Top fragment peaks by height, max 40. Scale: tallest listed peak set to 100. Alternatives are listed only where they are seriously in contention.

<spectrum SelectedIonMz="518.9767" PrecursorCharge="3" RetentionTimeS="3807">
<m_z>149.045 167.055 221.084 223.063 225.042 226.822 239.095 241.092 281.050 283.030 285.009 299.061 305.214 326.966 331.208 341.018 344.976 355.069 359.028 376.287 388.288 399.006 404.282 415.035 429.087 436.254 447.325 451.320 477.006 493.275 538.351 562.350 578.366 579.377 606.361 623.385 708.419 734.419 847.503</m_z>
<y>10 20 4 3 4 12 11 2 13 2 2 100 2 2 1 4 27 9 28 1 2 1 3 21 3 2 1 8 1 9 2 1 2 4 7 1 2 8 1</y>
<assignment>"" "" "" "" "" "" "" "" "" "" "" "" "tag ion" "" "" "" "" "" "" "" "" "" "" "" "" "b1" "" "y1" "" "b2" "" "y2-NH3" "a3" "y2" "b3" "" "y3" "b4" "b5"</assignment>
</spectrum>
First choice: (+304.21)-MGIQLEQK(+304.21) 0.90
Modified residues: a TMTpro tag on the N-terminus and a TMTpro tag on K8 | Molecular formula: C56[13C]14H121N13[15N]4O19S | Calculated monoisotopic mass: 1553.9096 Da | Mass error: -0.9 ppm

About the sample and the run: Peptides were produced with trypsin as the protease. Spectrometer: Orbitrap Fusion Lumos.